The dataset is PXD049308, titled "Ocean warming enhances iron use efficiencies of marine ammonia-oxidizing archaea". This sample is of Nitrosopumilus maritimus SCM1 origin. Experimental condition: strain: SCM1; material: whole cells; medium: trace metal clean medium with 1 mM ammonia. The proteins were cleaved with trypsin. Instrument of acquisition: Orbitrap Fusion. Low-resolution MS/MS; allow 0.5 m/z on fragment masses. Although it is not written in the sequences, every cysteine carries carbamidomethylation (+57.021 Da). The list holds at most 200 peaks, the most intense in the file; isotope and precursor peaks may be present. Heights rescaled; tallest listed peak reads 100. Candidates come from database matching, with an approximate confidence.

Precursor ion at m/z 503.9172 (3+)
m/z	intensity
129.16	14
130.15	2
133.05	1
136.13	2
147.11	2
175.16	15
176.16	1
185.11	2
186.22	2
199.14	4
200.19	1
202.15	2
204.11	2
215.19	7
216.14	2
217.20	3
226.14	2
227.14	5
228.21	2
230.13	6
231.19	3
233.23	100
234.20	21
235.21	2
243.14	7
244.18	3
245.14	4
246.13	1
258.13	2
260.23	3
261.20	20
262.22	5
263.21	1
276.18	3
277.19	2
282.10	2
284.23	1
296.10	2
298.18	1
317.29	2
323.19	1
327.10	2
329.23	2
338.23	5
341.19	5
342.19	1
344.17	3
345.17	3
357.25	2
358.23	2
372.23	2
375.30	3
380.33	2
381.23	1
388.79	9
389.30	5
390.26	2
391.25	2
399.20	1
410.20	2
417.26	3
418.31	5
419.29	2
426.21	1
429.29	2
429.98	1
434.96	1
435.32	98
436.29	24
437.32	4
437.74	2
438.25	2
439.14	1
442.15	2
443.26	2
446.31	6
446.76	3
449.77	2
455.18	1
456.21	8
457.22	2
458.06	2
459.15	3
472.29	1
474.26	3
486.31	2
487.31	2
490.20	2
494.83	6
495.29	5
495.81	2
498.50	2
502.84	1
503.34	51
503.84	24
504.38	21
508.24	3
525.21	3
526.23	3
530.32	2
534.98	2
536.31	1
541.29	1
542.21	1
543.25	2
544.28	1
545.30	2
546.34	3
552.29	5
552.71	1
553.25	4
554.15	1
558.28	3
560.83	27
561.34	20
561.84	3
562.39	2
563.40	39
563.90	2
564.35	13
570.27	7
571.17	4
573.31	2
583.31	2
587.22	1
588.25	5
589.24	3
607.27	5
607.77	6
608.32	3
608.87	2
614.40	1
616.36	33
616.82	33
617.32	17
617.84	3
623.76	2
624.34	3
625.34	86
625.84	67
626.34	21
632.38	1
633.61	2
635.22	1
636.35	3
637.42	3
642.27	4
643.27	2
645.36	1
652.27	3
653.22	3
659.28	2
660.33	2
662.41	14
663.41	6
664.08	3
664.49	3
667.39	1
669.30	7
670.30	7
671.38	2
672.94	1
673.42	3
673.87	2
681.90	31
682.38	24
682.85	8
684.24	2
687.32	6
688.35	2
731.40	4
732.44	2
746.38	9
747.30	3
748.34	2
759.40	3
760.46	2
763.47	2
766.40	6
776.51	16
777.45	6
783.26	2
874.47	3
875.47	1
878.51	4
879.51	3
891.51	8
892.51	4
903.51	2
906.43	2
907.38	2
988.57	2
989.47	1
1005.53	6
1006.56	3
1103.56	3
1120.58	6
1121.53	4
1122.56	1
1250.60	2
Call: FLEDNDNVKPYR
Confidence: 90%
Next best: IM[Oxidation]IMGNTDDDKLK 5%
More than one sequence is compatible with the scan.
PTMs: none; Molecular formula: C67H100N18O22; Mass error: +2.5 ppm; Matched intensity: 43%; Order not shown by the fragments: none
Peaks accounted for, taking the likeliest candidate: {"175.16": "y1", "233.23": "a2", "261.20": "b2", "338.23": "y2", "388.79": "y6++", "435.32": "y3", "436.29": "y3 iso1", "446.31": "y7++", "560.83": "y9++", "563.40": "y4", "616.36": "y10-H2O++", "625.34": "y10++", "662.41": "y5", "663.41": "y5 iso1", "681.90": "y11++", "776.51": "y6", "777.45": "y6 iso1", "891.51": "y7", "892.51": "y7 iso1", "1005.53": "y8", "1006.56": "y8 iso1", "1120.58": "y9", "1121.53": "y9 iso1"}